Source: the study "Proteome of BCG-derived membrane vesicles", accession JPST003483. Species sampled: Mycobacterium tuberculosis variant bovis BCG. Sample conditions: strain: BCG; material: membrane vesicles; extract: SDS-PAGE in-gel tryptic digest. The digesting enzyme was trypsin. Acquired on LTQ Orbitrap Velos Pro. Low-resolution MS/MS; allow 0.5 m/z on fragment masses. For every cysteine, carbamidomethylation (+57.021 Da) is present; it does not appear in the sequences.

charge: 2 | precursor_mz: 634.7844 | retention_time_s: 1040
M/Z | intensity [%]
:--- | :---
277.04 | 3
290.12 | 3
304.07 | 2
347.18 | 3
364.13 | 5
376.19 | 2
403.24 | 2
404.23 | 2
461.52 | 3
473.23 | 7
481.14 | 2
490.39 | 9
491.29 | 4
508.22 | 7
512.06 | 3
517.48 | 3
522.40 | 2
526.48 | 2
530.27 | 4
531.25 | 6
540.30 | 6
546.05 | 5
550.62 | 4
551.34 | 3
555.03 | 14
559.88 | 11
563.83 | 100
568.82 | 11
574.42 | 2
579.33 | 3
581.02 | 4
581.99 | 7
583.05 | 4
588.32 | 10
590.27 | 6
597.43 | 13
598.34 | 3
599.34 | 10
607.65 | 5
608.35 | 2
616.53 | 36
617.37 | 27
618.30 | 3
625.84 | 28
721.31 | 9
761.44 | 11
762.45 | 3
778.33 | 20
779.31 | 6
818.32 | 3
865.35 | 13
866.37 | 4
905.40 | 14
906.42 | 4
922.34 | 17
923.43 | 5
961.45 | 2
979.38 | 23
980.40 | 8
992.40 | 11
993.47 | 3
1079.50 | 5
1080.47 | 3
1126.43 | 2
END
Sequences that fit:
1. AAFGGSGGRGSSSGGG (0.99)
Theoretical neutral mass: 1267.5541 Da; Mass error: +0.1 ppm; Cleavages seen: 14 of 15; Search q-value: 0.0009; Protein match: Keratin, type II cytoskeletal 2 epidermal (KRT2, P35908); Position in protein: 516-531; Species: Homo sapiens; Observed mass: 1267.554 Da; Peptide ends: one end was not made by the enzyme; Order not shown by the fragments: G8-R9
Fragment matches: y4 at 277.04 | y5 at 364.13 | y7 at 508.22 | y9 at 721.31 | y10 at 778.33 | y11 at 865.35 | y12 at 922.34 | y13 at 979.38 | y13++ at 490.39 | y14 at 1126.43 | y14++ at 563.83 | y15++ at 599.34 | b3 at 290.12 | b4 at 347.18 | b5 at 404.23 | b9 at 761.44 | b10 at 818.32 | b11 at 905.40 | b12 at 992.40 | b13 at 1079.50 | b14++ at 568.82 | b15++ at 597.43 | y13-H2O at 961.45 | b6-H2O at 473.23 | b7-H2O at 530.27 | a5 at 376.19 | precursor-H2O++ at 625.84 | b9 iso1 at 762.45 | y10 iso1 at 779.31 | y11 iso1 at 866.37 | b11 iso1 at 906.42 | y12 iso1 at 923.43 | y13 iso1 at 980.40 | b12 iso1 at 993.47 | b13 iso1 at 1080.47